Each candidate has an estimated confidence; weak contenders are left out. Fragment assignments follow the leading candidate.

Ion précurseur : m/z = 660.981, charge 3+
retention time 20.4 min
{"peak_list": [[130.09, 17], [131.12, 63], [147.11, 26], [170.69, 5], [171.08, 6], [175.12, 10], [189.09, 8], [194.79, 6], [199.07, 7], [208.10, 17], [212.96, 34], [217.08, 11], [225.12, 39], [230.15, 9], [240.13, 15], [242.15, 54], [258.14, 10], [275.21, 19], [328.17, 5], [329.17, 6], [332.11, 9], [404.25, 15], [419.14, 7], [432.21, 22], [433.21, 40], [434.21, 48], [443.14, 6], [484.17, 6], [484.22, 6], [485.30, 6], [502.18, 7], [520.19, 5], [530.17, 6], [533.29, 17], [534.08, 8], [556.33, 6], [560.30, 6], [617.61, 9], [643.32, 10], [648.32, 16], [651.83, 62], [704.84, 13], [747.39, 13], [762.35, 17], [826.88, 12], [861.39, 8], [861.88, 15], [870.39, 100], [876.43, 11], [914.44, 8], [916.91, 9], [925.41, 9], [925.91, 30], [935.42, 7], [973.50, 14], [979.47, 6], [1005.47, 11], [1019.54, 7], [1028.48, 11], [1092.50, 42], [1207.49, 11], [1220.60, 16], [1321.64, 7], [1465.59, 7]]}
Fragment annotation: 130.09 is y1-NH3 | 147.11 is y1 | 171.08 is ST-H2O internal | 189.09 is ST internal | 199.07 is SE-H2O internal | 217.08 is SE internal | 225.12 is b2-NH3 | 230.15 is TK internal | 242.15 is b2 | 258.14 is y4-H2O^2 | 275.21 is y2 | 332.11 is SED internal | 404.25 is y3 | 419.14 is SEDS internal | 432.21 is DSTK internal | 533.29 is y4 | 648.32 is y5 | 704.84 is y12^2 | 747.39 is y6 | 762.35 is y13^2 | 826.88 is y14^2 | 861.39 is y15-H2O^2 | 861.88 is y15-NH3^2 | 870.39 is y15^2 | 876.43 is y7 | 925.41 is y16-H2O^2 | 925.91 is y16-NH3^2 | 1005.47 is y8 | 1092.50 is y9 | 1220.60 is y10 | 1321.64 is y11
Likeliest peptide: LQSEDSTKSEEVDEEKK
ID confidence: very high, 99%
Other candidates: nothing close
PTMs: none
Formula: C80H133N21O37
Bond coverage: 15 of 16
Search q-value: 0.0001
Order taken from the database: L1-Q2

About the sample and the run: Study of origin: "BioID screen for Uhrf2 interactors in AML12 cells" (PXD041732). The biological source of the sample is Mus musculus. The sample: strain: AML12; material: hepatocyte cell line cells; genotype: doxycycline-inducible Uhrf2-BioID; treatment: doxycycline + MG-132; dose: doxycycline 10 ug/ml, MG-132 5 uM; medium: DMEM, 10% FBS, 1% penicillin/streptomycin, 50 uM biotin; extract: streptavidin pull-down of biotinylated proteins. Proteins were subjected to digestion with trypsin. Spectra from Q Exactive HF.